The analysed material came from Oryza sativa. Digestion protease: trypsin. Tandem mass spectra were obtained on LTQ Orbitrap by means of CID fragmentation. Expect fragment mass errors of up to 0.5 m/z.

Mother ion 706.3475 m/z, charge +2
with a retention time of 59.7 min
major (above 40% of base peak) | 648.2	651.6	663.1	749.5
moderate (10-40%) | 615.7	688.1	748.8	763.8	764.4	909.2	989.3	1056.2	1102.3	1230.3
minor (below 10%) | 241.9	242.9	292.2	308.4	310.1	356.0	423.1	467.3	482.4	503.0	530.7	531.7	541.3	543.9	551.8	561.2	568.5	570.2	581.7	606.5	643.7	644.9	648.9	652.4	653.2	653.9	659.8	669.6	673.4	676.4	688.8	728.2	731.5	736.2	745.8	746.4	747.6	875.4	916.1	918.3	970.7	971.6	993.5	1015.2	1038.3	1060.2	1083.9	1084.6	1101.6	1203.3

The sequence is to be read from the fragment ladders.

Precursor at m/z 706.3475 and 2+, hence neutral mass 1410.680 Da.

The y ladder begins at 19.018 (water plus a proton) and is read from the C-terminus:
y2 310.1: +291.1 = a gap that fits C(+57.02) + M, or K/Q + Y (order open)
y3 423.1: +113.0 = L/I
y? 648.2: +225.1 = a gap that fits K/Q + P (order open)
y? 749.5: +101.3 = T
y? 909.2: +159.7 = C(+57.02)
y? 1056.2: +147.0 = F
From the final y ion to the full peptide (MH+): 355.5 = an open gap

b ions, from the N-terminus, starting at a proton (1.007):
b2 242.9: +241.9 = a gap that fits E + L/I, or K/Q + N (order open)
b3 356.0: +113.1 = L/I
b4 503.0: +147.0 = F
b5 663.1: +160.1 = C(+57.02)
b6 764.4: +101.3 = T
b8 918.3: +153.9 = a gap that fits G + P (order open)
b9 989.3: +71.0 = A
b10 1102.3: +113.0 = L/I
b11 1230.3: +128.0 = K/Q
From the last b ion up to MH+ less water: 163.4 = Y

The steps fix [241.9]LFC(cam)T[153.9]AL(K/Q)Y, where a mass stands for residues that they leave open. Mass does not tell L from I, so L stands for either.

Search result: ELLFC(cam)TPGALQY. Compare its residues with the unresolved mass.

241.9 = EL (calculated 242.127)
153.9 = PG (calculated 154.074)
Its calculated mass is 1410.685 Da, and the precursor gives 1410.680.

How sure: near certain
Annotated peaks: 242.9 b2, 310.1 y2, 356.0 b3, 423.1 y3, 503.0 b4, 648.2 y6, 663.1 b5, 736.2 a6, 749.5 y7, 764.4 b6, 909.2 y8, 918.3 b8, 989.3 b9, 1056.2 y9, 1102.3 b10, 1230.3 b11